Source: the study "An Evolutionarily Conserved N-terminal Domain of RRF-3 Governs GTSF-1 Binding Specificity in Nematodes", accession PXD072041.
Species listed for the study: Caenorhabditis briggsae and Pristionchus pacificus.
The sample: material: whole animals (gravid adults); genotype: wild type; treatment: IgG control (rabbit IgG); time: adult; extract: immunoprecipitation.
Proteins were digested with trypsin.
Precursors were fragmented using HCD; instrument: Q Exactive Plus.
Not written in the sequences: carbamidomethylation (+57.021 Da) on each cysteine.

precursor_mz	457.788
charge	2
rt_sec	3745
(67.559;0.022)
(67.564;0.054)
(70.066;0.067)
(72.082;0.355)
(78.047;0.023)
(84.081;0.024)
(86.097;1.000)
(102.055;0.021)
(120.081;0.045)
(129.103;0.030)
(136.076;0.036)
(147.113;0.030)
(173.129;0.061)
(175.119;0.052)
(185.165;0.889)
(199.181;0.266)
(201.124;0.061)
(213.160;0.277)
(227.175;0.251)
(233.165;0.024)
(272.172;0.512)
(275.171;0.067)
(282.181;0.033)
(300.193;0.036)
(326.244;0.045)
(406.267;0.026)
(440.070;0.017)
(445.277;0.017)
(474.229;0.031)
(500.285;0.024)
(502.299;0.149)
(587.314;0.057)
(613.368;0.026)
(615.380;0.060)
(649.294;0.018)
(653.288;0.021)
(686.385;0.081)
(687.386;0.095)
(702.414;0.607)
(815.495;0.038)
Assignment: VISIGGIGAK
How sure: 99%
Calculated monoisotopic mass: 913.5597 Da | Share of listed intensity explained: 66% | Bonds covered: 7 of 9 | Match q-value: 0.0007 | Observed mass: 913.561 Da | Residues the ladder does not order: G6-I7, G8-A9
Fragment annotation:
72.08  imm. V
84.08  imm. K-NH3
86.10  imm. L/I
129.10  y1-H2O
147.11  y1
185.17  a2
201.12  y2-NH3
213.16  b2
275.17  y3
282.18  b3-H2O
300.19  b3
445.28  y5
502.30  y6
615.38  y7
702.41  y8
815.50  y9